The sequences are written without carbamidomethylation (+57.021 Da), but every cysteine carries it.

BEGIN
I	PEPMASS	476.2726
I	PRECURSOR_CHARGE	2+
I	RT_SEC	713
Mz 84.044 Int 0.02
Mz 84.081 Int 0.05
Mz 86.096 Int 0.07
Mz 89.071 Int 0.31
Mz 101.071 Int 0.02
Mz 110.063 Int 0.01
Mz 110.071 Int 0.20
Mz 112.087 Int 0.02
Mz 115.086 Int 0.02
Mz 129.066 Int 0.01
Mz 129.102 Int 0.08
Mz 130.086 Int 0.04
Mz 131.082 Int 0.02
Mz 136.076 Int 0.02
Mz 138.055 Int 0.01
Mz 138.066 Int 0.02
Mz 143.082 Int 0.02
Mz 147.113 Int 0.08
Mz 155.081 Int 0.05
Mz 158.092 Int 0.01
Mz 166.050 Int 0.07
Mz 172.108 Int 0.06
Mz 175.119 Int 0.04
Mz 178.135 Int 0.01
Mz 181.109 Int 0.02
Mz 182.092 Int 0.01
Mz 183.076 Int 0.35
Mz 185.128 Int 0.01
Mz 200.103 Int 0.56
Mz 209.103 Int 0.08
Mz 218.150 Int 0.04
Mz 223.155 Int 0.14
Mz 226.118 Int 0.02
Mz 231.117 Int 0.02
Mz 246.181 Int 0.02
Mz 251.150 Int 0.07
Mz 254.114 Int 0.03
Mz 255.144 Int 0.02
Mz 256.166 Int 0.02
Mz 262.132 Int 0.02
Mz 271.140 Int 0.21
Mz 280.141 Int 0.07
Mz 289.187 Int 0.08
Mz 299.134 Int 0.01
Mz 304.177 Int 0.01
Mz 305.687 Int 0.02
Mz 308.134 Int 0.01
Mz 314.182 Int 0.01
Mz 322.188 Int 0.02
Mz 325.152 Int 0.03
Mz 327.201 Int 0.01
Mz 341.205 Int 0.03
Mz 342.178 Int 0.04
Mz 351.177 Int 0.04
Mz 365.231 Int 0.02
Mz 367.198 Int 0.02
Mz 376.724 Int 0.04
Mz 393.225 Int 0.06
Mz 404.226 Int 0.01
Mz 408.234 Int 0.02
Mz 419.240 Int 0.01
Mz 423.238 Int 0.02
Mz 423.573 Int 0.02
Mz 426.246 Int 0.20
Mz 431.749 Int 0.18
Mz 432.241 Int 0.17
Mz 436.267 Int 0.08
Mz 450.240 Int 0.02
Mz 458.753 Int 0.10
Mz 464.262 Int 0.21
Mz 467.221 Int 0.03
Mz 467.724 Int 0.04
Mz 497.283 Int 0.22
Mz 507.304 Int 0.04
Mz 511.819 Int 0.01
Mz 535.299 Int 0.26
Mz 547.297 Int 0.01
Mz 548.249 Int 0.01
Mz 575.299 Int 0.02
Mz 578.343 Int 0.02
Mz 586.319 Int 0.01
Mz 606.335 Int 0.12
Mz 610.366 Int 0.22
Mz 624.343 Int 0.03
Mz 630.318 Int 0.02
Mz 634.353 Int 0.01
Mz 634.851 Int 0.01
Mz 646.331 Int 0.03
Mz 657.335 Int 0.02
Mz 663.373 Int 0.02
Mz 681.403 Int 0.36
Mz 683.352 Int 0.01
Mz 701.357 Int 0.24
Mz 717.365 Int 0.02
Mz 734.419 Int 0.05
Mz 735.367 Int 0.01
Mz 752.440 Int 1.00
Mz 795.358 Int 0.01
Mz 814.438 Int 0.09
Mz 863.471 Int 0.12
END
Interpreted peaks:
imm Q-NH3: 84.044
imm K-NH3: 84.081
imm L/I: 86.096
imm Q: 101.071
imm H: 110.071
int(AA-CO): 115.086
y1-H2O: 129.102
y1-NH3: 130.086
int(AA): 143.082
y1: 147.113
a2: 172.108
int(AH-CO): 181.109
b2-H2O: 182.092
b2-NH3: 183.076
int(AL): 185.128
b2: 200.103
int(AH): 209.103
y2: 218.150
b3-NH3: 254.114
int(AAL): 256.166
b3: 271.140
int(AHA): 280.141
y3: 289.187
y6^2+: 305.687
a4: 314.182
b4-NH3: 325.152
int(AALA): 327.201
y7^2+: 341.205
b4: 342.178
int(AHAA): 351.177
y8^2+: 376.724
int(ALAH): 393.225
y4-H2O: 408.234
y4: 426.246
y9-NH3^2+: 432.241
y5: 497.283
y6: 610.366
b7-NH3: 646.331
y7: 681.403
b8-NH3: 717.365
y8: 752.440
y9-NH3: 863.471
Leading candidate: AQAALAHAAK - 0.99
Molecular formula: C41H70N14O12; Precursor error: +0.9 ppm; Backbone bonds with an ion: 8 of 9; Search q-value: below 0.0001; Protein: Trichohyalin (TGME49_225200, S8EXC3); Observed mass: 950.531 Da
Likely co-fragmented peptide: HIAEQTPR/2 at m/z 476.25, with y1 175.119, b2 251.150, b3 322.188, y5 630.318, y6 701.357, y7 814.438

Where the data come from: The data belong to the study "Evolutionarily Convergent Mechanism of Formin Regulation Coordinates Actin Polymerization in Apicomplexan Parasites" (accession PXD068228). The sample was sourced from Toxoplasma gondii ME49. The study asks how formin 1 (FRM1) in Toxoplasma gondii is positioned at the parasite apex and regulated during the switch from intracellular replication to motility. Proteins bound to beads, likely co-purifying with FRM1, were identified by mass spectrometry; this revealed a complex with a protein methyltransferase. Conditions of this sample: strain: ME49; extract: in-gel tryptic digest. The protein sample was treated with trypsin for digestion. The instrument used was Orbitrap Eclipse.